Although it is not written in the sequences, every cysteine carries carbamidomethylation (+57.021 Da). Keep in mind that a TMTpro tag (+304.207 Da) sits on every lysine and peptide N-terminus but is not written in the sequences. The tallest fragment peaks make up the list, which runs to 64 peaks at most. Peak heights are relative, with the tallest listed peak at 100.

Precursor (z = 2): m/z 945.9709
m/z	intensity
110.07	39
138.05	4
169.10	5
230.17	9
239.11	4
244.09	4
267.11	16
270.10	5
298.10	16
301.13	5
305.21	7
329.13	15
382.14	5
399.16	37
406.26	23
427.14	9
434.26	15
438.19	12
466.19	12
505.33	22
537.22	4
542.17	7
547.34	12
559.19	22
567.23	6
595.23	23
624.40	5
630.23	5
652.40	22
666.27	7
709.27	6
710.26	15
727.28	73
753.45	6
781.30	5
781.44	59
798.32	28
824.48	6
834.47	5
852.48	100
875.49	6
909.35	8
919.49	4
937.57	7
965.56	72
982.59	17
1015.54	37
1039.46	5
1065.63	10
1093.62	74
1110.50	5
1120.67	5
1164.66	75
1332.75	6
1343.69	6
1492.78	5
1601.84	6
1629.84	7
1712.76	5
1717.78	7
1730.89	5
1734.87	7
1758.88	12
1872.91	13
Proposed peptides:
  TVFEALQAPACHEN (confidence 99%)
Modified residues: only the fixed ones
Theoretical neutral mass: 1889.9266 Da
Intensity explained: 83%
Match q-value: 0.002
Observed mass: 1889.927 Da
Cleavage: one end was not made by the enzyme
Order not fixed by the main ion series: none
Ions assigned: 110.07 is H immonium; 169.10 is internal-AP; 239.11 is internal-HE-CO; 244.09 is y2-H2O; 267.11 is internal-HE; 270.10 is internal-CH-CO; 298.10 is internal-CH; 305.21 is cleaved tag; 329.13 is internal-PAC; 382.14 is y3-NH3; 399.16 is y3; 406.26 is b1; 427.14 is internal-CHE; 466.19 is internal-PACH; 505.33 is b2; 542.17 is y4-NH3; 559.19 is y4; 595.23 is internal-PACHE; 624.40 is a3; 630.23 is y5; 652.40 is b3; 709.27 is y6-H2O; 710.26 is y6-NH3; 727.28 is y6; 753.45 is a4; 781.30 is y7-NH3; 781.44 is b4; 798.32 is y7; 824.48 is a5; 834.47 is b5-H2O; 852.48 is b5; 909.35 is y8-NH3; 937.57 is a6; 965.56 is b6; 1039.46 is y9; 1065.63 is a7; 1093.62 is b7; 1110.50 is y10; 1164.66 is b8; 1332.75 is b10; 1492.78 is b11; 1601.84 is a12; 1629.84 is b12; 1730.89 is a13; 1758.88 is b13

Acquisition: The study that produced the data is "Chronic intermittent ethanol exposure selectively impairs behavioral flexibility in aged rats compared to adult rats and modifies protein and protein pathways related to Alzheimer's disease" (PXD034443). Taxonomy: Rattus norvegicus. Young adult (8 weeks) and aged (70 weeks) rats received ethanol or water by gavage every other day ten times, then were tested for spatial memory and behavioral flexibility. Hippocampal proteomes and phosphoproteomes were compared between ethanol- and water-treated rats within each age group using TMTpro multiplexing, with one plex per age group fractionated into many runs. The enzyme used for digestion was trypsin. Acquisition instrument: Q Exactive HF.